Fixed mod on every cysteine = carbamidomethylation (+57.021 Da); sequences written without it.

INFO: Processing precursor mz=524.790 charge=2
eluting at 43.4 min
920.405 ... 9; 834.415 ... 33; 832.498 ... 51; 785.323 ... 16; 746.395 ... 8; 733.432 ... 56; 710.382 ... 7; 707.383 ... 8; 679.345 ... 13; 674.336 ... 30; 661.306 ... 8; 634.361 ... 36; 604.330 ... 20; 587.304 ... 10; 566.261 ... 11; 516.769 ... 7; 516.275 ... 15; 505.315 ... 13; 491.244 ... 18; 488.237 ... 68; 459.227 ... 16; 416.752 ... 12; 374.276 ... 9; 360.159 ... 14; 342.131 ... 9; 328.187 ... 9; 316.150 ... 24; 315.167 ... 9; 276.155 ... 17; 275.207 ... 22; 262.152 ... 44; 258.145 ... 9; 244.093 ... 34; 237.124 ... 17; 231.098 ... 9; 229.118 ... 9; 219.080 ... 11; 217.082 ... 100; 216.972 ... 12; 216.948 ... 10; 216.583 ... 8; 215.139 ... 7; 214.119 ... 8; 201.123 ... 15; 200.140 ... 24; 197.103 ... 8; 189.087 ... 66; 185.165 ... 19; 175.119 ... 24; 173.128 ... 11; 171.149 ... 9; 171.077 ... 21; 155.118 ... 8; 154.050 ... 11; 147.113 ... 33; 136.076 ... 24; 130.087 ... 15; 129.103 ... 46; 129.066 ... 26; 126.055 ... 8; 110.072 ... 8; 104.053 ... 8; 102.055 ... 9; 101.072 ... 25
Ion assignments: Imm-E 102.055, Imm-M 104.053, y1-H2O+ 129.103, y1-NH3+ 130.087, y1+ 147.113, a2+ 189.087, b2+ 217.082, y2+ 275.207, b3+ 316.150, internal EVV 328.187, internal VEM 360.159, y3+ 374.276, y7++ 416.752, internal VVEM 459.227, y4+ 505.315, parent-NH3++ 516.275, y5+ 634.361, y6+ 733.432, y7+ 832.498
Assignment: SEVVEMVKK (prob. 99%)
Modified residues: none
Formula: C45H81N11O15S
Calculated mass: 1047.5634 Da
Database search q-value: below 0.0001
Protein: Phospholipid-transporting ATPase IA (ATP8A1, Q9Y2Q0)
Species: Homo sapiens
Neutral mass: 1047.565 Da
Stretches of unproven order: S1-E2
Probably mixed in: GADMSVPDEK/2 at m/z 524.74, with b2+ 129.066, b3+ 244.093, y2+ 276.155, y4+ 488.237, y5+ 587.304, y6+ 674.336, y8+ 920.405

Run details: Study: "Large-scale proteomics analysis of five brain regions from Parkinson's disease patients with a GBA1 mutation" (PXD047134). The sample comes from Homo sapiens. Sample details: material: brain tissue; clinical group: idiopathic Parkinson's disease. The proteins underwent trypsin digestion. Fragmentation was carried out by HCD, with Q Exactive HF as the instrument.